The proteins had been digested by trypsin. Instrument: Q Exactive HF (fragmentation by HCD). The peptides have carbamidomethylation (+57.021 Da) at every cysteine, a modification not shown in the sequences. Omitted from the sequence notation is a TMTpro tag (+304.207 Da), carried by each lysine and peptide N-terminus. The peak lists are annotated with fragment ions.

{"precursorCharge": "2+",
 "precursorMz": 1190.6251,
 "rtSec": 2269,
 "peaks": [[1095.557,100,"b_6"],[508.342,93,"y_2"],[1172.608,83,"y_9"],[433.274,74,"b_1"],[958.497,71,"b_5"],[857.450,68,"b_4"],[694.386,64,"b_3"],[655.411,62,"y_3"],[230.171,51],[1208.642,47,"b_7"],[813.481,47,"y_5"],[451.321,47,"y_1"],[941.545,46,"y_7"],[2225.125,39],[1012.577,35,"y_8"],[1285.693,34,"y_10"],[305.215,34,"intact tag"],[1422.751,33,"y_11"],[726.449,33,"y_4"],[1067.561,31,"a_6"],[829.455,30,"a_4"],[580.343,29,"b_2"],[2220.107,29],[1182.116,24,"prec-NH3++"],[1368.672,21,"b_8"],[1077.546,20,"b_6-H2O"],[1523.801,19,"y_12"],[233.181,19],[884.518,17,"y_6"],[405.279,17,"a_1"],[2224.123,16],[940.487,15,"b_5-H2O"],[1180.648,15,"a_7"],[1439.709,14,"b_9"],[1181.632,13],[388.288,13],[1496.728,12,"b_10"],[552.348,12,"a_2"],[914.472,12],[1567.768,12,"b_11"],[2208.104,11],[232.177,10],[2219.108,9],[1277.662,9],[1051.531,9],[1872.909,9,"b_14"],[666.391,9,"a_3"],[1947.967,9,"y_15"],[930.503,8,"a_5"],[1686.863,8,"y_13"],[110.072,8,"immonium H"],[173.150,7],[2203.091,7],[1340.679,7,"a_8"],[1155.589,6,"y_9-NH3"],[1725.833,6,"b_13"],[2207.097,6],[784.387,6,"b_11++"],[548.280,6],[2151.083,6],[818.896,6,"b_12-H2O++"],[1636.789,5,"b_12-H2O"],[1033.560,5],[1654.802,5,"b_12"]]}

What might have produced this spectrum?
QFNYTHICAGASAFGK
ID confidence: confident, 99%

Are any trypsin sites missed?
No.